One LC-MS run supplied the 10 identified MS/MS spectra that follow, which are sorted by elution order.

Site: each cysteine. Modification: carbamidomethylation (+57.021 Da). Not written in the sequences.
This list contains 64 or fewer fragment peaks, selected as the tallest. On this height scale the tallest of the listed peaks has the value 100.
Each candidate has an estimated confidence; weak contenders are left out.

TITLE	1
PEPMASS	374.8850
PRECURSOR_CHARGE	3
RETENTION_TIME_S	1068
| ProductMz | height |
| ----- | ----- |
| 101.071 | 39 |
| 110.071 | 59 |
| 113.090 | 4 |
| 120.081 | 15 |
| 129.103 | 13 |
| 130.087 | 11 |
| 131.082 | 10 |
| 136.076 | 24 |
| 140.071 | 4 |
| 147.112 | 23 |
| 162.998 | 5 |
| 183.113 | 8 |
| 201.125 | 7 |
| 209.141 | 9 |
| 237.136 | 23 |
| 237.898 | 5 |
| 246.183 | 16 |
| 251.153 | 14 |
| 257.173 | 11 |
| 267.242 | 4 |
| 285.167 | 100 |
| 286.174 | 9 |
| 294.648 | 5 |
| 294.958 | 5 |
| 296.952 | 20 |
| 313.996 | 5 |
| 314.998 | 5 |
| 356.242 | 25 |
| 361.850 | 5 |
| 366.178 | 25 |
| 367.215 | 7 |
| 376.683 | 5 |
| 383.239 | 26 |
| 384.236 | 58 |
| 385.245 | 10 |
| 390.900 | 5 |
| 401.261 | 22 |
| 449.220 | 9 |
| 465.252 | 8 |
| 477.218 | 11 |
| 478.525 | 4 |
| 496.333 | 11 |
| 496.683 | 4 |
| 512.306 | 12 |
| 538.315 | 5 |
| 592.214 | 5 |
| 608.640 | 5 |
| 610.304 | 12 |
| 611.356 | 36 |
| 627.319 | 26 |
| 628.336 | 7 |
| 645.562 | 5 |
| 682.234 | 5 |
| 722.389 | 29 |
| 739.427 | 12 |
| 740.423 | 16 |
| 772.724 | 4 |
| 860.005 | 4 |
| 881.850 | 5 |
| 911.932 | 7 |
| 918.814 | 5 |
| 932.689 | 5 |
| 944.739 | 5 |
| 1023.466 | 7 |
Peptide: RQVQDLHVK
Match confidence: near certain
Peak labels: y1 +K = 147.112, y2 +V = 246.183, y3 +H = 383.239, y4 +L = 496.333, y5 +D = 611.356, b2 +RQ = 285.167, b3 +V = 384.236, b5 +QD = 627.319, y1-H2O = 129.103, y1-NH3 = 130.087, b3-NH3 = 367.215, b5-NH3 = 610.304, b6-H2O = 722.389, a2 = 257.173, a3 = 356.242, internal HV-CO = 209.141, internal HV = 237.136, internal LH = 251.153, internal DLH = 366.178, imm. Q = 101.071, imm. H = 110.071

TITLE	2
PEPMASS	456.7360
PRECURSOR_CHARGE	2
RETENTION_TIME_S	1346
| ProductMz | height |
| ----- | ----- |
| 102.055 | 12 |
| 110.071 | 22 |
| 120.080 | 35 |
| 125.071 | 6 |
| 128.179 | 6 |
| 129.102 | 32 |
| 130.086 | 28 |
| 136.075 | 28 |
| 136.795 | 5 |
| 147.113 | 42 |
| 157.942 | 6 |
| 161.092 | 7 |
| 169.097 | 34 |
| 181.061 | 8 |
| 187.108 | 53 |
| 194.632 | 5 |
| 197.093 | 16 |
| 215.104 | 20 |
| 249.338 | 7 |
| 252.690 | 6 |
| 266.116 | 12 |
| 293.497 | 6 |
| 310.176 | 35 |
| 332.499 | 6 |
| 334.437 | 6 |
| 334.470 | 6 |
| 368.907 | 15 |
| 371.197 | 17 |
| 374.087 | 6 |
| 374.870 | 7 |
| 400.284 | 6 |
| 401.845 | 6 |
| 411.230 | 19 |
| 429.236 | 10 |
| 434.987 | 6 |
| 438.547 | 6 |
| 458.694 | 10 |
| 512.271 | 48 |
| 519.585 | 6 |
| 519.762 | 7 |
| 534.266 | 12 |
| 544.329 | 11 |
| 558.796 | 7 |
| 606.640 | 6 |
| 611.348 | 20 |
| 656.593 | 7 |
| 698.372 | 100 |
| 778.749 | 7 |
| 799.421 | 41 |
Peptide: (+42.01)-ATSVTTYK
Match confidence: near certain
Peak labels: y1 +K = 147.113, y2 +Y = 310.176, y3 +T = 411.230, y4 +T = 512.271, y5 +V = 611.348, y6 +S = 698.372, y7 +T = 799.421, b2 +(+42.01)-AT = 215.104, y1-H2O = 129.102, y1-NH3 = 130.086, b2-H2O = 197.093, a2 = 187.108, imm. Y = 136.075

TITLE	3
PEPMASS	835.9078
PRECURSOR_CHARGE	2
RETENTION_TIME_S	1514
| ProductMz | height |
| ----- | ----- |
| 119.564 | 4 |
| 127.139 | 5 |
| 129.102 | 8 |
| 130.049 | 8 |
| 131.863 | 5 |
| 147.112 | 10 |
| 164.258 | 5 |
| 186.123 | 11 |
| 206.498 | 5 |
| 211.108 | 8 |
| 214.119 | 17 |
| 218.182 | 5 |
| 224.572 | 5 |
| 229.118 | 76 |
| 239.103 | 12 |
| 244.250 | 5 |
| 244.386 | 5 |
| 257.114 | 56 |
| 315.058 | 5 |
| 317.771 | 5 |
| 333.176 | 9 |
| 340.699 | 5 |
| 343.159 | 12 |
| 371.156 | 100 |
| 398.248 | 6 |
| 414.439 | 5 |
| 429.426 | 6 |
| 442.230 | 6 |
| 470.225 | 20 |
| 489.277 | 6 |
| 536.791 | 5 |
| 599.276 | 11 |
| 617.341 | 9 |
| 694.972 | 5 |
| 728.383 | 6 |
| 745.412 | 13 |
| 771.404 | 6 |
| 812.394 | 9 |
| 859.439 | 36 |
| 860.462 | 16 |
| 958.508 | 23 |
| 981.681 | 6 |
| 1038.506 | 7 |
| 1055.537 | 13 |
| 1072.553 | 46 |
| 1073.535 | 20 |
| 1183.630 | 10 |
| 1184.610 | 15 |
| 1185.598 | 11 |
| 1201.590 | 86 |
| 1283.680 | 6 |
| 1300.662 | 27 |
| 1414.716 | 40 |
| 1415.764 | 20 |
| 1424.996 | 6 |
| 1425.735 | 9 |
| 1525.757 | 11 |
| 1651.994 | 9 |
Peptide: (+42.01)-DVNVENVNQQRGEK
Match confidence: near certain
Peak labels: y1 +K = 147.112, y3 +GE = 333.176, y4 +R = 489.277, y5 +Q = 617.341, y7 +NQ = 859.439, y8 +V = 958.508, y9 +N = 1072.553, y10 +E = 1201.590, y11 +V = 1300.662, y12 +N = 1414.716, b2 +(+42.01)-DV = 257.114, b3 +N = 371.156, b4 +V = 470.225, b5 +E = 599.276, b7 +NV = 812.394, y1-H2O = 129.102, y9-NH3 = 1055.537, b2-H2O = 239.103, a1 = 130.049, a2 = 229.118, a3 = 343.159, a4 = 442.230, internal VN-CO = 186.123, internal VN = 214.119

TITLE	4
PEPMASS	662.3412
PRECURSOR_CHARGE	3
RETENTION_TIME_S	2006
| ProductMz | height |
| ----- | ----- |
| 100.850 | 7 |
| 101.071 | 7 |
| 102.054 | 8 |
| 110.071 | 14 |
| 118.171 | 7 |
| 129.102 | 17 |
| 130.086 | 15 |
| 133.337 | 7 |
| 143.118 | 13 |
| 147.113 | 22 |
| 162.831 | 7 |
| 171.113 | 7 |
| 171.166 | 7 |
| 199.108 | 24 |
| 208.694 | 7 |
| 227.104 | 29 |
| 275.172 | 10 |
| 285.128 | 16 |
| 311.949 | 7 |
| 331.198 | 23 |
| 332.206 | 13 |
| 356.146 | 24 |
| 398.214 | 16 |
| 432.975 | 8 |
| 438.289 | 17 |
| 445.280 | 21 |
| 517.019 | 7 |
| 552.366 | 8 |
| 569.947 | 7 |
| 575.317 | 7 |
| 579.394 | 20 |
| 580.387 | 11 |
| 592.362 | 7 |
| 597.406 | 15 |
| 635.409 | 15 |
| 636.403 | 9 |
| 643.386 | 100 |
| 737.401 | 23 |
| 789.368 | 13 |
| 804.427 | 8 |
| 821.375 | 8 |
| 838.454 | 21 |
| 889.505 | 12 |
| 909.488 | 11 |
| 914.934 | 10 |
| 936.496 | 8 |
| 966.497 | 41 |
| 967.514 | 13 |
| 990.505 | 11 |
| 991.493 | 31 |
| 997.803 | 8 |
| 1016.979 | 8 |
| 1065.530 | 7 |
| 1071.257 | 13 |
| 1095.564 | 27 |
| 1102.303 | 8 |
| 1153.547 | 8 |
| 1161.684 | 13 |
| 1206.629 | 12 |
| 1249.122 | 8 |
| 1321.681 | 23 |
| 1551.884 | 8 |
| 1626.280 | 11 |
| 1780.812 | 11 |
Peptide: APRIPQPEEGATYEGIQK at M+1
Match confidence: very likely
Peak labels: y1 +K = 147.113, y2 +Q = 275.172, y4 +GI = 445.280, y6 +YE = 737.401, y8 +AT = 909.488, y9 +G = 966.497, b4 = 438.289, b6++ +PQ = 332.206, b8 +PE = 889.505, y1-H2O = 129.102, y1-NH3 = 130.086, imm. Q = 101.071, imm. E = 102.054

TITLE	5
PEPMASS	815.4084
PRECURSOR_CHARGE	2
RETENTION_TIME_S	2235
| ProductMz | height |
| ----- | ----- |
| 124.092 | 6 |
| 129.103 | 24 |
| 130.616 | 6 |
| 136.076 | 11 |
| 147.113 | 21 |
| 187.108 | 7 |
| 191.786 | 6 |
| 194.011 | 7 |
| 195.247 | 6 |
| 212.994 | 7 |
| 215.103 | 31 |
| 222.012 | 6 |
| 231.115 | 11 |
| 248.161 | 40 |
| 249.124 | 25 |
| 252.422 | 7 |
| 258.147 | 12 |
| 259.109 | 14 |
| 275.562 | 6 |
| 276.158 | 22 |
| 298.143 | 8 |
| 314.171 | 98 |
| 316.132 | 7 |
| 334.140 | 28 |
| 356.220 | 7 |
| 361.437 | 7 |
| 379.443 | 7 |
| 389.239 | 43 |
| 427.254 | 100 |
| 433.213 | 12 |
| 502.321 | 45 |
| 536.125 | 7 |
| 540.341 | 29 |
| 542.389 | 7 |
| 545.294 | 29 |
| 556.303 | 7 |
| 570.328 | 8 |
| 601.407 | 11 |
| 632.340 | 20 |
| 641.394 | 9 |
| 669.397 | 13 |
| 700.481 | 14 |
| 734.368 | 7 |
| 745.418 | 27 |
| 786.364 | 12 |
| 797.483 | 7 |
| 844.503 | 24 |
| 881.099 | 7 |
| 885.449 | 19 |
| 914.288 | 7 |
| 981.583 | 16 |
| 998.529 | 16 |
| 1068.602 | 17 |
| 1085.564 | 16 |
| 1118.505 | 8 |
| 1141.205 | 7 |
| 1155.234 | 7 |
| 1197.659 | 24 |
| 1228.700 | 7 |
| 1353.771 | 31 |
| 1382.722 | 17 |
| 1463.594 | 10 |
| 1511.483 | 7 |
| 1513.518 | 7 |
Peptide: (+42.01)-AYGVESHVLSPAETK
Match confidence: very likely
Peak labels: y1 +K = 147.113, y2 +T = 248.161, y5 +PAE = 545.294, y7 +LS = 745.418, b3 +(+42.01)-AYG = 334.140, b4 +V = 433.213, y1-H2O = 129.103, b2-H2O = 259.109, b3-H2O = 316.132, a2 = 249.124, imm. Y = 136.076

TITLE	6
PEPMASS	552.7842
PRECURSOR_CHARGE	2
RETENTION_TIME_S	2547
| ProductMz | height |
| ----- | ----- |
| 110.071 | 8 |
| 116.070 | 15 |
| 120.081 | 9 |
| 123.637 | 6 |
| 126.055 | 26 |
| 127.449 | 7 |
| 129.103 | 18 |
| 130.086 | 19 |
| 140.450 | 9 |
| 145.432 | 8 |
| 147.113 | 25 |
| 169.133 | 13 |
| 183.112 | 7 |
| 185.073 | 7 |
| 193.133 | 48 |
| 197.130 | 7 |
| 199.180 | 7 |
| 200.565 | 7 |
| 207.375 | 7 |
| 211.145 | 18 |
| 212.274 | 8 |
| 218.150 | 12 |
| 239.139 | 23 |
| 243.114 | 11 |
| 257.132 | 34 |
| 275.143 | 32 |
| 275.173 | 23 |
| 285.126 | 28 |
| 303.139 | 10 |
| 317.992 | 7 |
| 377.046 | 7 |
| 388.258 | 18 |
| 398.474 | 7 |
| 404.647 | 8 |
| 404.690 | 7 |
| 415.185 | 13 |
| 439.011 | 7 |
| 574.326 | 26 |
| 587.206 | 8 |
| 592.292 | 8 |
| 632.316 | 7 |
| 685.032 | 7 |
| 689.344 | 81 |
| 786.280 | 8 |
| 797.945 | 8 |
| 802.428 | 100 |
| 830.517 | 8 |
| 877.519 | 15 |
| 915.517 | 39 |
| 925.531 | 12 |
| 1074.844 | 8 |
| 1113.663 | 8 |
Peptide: (+42.01)-M(+15.99)LLDGEIGAK
Match confidence: near certain
Peak labels: y1 +K = 147.113, y2 +A = 218.150, y3 +G = 275.173, y4 +I = 388.258, y6 +GE = 574.326, y7 +D = 689.344, y8 +L = 802.428, y9 +L = 915.517, b2 +(+42.01)-M(+15.99)L = 303.139, y1-H2O = 129.103, y1-NH3 = 130.086, b2-CH4SO = 239.139, b2-H2O = 285.126, a2 = 275.143, internal LDGE = 415.185

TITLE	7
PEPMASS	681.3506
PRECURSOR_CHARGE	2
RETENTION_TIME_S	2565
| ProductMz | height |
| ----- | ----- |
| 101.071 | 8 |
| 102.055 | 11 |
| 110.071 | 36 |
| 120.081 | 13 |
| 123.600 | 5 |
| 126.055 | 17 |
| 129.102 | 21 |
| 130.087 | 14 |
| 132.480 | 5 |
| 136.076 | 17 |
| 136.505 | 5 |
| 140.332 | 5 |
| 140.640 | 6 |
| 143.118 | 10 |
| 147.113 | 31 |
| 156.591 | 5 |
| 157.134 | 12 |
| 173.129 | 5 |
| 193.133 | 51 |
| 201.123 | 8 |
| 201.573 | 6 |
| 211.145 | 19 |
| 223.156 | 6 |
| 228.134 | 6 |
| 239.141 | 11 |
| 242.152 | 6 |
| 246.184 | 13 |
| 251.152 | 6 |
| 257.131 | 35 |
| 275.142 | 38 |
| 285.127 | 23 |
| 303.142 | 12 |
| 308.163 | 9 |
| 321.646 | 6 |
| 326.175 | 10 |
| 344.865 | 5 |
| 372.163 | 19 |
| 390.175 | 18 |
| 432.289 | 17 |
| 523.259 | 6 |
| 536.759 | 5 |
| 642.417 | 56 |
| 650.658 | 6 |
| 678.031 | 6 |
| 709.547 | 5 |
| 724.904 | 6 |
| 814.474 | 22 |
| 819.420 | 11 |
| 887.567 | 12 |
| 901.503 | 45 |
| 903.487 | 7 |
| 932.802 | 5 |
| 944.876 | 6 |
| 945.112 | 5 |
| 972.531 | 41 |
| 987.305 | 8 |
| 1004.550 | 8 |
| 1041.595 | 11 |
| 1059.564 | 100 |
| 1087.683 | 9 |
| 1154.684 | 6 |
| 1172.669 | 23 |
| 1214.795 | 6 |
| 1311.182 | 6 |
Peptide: (+42.01)-M(+15.99)LSASGDPISVVK
Match confidence: near certain
Peak labels: y1 +K = 147.113, y2 +V = 246.184, y4 +SV = 432.289, y6 +PI = 642.417, y8 +GD = 814.474, y9 +S = 901.503, y10 +A = 972.531, y11 +S = 1059.564, y12 +L = 1172.669, b2 +(+42.01)-M(+15.99)L = 303.142, b3 +S = 390.175, y1-H2O = 129.102, y1-NH3 = 130.087, b2-CH4SO = 239.141, b2-H2O = 285.127, b3-CH4SO = 326.175, b3-H2O = 372.163, a2 = 275.142, internal LS-CO = 173.129, internal LS = 201.123, internal PI = 211.145

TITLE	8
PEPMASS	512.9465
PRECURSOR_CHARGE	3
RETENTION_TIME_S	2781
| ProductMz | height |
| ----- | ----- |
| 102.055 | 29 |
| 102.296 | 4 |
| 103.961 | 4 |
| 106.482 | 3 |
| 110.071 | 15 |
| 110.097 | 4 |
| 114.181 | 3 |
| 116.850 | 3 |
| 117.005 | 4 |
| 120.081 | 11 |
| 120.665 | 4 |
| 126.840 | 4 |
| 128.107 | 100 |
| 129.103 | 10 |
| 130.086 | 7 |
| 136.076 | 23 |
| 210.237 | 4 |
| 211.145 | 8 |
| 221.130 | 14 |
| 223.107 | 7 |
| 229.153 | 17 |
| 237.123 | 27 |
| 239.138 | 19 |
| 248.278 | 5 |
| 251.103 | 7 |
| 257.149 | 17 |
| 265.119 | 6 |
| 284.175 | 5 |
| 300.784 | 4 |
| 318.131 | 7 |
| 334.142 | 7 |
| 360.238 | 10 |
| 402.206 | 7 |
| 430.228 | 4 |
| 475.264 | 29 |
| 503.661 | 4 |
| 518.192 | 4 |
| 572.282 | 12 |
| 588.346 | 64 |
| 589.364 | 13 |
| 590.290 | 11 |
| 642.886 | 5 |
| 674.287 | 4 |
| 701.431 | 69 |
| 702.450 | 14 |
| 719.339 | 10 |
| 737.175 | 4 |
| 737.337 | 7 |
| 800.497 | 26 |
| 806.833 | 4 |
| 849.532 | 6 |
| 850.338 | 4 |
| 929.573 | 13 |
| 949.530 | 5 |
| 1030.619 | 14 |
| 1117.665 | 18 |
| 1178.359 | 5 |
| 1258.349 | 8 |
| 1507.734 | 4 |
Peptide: (+42.01)-LTYSTEVLLDRGK
Match confidence: near certain
Peak labels: y3 +RGK = 360.238, y4 +D = 475.264, y5 +L = 588.346, y6 +L = 701.431, y7 +V = 800.497, b2 +(+42.01)-LT = 257.149, b6 = 737.337, y1-H2O = 129.103, y1-NH3 = 130.086, b2-H2O = 239.138, b3-H2O = 402.206, b5-H2O = 590.290, a1 = 128.107, a2 = 229.153, internal YS-CO = 223.107, internal TY-CO = 237.123, internal YS = 251.103, internal TY = 265.119, internal STE = 318.131, imm. E = 102.055, imm. Y = 136.076

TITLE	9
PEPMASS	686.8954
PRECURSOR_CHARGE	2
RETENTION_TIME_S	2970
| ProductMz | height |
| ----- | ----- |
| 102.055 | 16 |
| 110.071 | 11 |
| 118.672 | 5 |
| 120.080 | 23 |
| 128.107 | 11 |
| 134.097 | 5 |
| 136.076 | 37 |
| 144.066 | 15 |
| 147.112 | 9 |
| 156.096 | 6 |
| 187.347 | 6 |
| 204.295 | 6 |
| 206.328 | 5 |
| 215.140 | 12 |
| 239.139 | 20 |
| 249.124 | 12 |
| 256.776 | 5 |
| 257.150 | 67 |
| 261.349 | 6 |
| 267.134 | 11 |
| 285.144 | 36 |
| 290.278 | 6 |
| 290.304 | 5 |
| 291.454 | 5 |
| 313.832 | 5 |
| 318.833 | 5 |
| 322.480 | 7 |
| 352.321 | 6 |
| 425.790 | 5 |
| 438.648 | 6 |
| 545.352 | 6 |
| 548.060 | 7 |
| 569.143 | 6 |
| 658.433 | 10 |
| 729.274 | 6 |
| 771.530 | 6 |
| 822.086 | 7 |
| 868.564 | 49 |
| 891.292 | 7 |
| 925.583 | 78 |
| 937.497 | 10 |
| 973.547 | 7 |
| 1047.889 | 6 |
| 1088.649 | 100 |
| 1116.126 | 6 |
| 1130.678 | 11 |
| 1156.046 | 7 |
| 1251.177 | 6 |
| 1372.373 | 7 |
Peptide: (+42.01)-EIYGPILERIK
Match confidence: near certain
Peak labels: y1 +K = 147.112, y5 = 658.433, y7 +PI = 868.564, y8 +G = 925.583, y9 +Y = 1088.649, b2 +(+42.01)-EI = 285.144, b2-H2O = 267.134, a1 = 144.066, a2 = 257.150, imm. E = 102.055, imm. Y = 136.076

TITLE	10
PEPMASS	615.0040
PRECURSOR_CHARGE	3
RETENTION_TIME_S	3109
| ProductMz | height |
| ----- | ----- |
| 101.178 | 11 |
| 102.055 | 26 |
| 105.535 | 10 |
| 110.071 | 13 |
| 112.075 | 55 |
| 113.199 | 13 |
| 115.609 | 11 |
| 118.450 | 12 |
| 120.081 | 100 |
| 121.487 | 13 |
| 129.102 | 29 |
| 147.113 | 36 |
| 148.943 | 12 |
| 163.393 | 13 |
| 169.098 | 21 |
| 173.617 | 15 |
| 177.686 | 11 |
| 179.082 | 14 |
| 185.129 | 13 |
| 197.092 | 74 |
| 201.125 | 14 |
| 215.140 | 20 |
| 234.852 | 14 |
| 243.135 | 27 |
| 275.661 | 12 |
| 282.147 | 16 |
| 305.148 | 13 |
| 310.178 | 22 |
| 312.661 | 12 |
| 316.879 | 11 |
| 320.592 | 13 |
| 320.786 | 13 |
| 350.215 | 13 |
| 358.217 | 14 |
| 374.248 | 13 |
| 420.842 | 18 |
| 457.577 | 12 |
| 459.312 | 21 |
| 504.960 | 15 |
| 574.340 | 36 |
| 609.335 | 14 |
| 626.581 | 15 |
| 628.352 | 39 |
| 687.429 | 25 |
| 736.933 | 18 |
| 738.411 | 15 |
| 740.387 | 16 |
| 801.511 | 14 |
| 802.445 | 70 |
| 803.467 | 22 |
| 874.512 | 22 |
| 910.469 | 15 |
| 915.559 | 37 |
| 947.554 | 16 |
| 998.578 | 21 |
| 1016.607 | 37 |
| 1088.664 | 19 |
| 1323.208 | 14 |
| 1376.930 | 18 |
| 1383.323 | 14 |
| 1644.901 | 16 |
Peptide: (+42.01)-PGLPTTFATLDIDGVRK
Match confidence: very likely
Peak labels: y1 +K = 147.113, y4 +GVR = 459.312, y5 +D = 574.340, y6 +I = 687.429, y7 +D = 802.445, b2 +(+42.01)-PG = 197.092, b3 +L = 310.178, b6 +PTT = 609.335, y1-H2O = 129.102, y9-H2O = 998.578, b2-H2O = 179.082, b9-H2O = 910.469, a1 = 112.075, a2 = 169.098, imm. F = 120.081

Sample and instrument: The sample material stems from Homo sapiens. The enzyme used for digestion was trypsin. Dissociation method: HCD.